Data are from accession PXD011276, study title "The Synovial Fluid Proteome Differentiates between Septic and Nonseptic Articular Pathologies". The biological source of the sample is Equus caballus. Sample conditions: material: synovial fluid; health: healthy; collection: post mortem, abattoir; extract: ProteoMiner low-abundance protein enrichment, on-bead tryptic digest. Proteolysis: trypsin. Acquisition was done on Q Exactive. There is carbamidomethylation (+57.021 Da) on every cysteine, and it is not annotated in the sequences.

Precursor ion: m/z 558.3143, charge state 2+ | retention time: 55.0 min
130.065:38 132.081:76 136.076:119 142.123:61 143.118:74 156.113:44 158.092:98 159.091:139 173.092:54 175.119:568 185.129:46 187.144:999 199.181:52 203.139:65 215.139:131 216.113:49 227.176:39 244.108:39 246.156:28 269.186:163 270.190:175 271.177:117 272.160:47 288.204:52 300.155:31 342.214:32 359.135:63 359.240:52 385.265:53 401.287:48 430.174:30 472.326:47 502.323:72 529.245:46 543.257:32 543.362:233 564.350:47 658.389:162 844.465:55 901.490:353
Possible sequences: {"TLGWDALLAR": "99%"}
Mods: none
Elemental formula: C51H82N14O14
Calculated mass: 1114.6135 Da
Source protein: Serine/threonine-protein kinase N1 (PKN1, A0A3Q2IB27)
Taxon: Equus caballus
Annotation: 158.092 [y1-17], 159.091 [immonium W], 175.119 [y1], 185.129 [AL internal], 187.144 [a2], 199.181 [LL-28 internal], 215.139 [b2], 216.113 [GW-28 internal], 227.176 [LL internal], 244.108 [GW internal], 246.156 [y2], 272.160 [b3], 300.155 [DAL internal], 342.214 [y3-17], 359.135 [GWD internal], 359.240 [y3], 430.174 [GWDA internal], 472.326 [y4], 543.362 [y5], 658.389 [y6], 844.465 [y7], 901.490 [y8]